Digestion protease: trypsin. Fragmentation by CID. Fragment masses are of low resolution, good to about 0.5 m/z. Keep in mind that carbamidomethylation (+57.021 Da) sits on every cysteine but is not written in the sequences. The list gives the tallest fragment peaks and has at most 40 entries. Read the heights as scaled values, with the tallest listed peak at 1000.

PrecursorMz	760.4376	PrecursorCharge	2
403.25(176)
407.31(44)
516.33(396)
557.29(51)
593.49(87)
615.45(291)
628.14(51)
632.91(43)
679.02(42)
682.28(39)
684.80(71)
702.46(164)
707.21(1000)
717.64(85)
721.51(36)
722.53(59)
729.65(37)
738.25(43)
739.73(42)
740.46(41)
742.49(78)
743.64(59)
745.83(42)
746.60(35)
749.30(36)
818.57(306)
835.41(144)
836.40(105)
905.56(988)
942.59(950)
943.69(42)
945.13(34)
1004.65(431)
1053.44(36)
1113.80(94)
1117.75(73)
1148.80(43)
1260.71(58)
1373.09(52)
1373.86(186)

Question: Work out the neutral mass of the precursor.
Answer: 1518.861 Da, obtained as 2 × (m/z − 1.00728).

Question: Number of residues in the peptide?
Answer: Number of residues: 12.

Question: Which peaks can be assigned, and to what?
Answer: 407.31 (y3+ +FIK), 593.49 (y4+ +W), 721.51 (y5+ +Q), 818.57 (y6+ +P), 905.56 (y7+ +S), 1004.65 (y8+ +V), 1117.75 (y9+ +I), 632.91 (y10++ +F), 403.25 (b3+ +(carb)-IVF), 516.33 (b4+ +I), 615.45 (b5+ +V), 702.46 (b6+ +S), 1113.80 (b9+ +PQW), 1260.71 (b10+ +F), 1373.86 (b11+ +I)

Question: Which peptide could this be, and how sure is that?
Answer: (carb)-IVFIVSPQWFIK (0.90)